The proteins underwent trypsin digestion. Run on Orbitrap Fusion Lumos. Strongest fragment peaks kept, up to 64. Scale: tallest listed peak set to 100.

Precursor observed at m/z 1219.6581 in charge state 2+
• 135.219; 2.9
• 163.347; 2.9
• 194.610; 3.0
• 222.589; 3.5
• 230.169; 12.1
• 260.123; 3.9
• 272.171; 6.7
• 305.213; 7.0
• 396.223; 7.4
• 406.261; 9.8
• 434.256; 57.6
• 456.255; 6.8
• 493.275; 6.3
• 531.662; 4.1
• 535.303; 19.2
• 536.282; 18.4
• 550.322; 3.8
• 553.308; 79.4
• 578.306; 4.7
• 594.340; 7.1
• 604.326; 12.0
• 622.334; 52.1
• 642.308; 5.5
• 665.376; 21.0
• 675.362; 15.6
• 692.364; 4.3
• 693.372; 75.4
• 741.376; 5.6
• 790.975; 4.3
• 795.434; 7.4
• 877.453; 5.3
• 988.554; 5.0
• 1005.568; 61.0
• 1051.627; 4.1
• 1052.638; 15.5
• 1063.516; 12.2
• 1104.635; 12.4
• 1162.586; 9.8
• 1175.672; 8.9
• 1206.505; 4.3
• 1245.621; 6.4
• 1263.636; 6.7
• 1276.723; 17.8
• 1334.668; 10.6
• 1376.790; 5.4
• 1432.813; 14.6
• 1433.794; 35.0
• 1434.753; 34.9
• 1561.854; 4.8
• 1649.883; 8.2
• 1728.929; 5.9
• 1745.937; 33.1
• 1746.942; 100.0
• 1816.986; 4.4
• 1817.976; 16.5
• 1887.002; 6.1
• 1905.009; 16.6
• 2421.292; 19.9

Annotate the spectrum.
260.123 -> int TSA, 272.171 -> y2, 305.213 -> cleaved tag, 406.261 -> a1, 434.256 -> b1, 456.255 -> y4, 535.303 -> b2, 536.282 -> y5-NH3, 550.322 -> int PLEIP, 553.308 -> y5, 594.340 -> a3, 604.326 -> b3-H2O, 622.334 -> b3, 665.376 -> a4, 675.362 -> b4-H2O, 693.372 -> b4, 795.434 -> y7, 877.453 -> b6, 1005.568 -> y9, 1063.516 -> b8, 1104.635 -> y10, 1162.586 -> b9, 1175.672 -> y11, 1245.621 -> b10-H2O, 1263.636 -> b10, 1276.723 -> y12, 1334.668 -> b11, 1432.813 -> y14, 1561.854 -> y15, 1745.937 -> y17, 1816.986 -> y18

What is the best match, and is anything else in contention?
(tmtpro)-ETSAPSEGVTAVPLEIPPSPR (confidence 99%)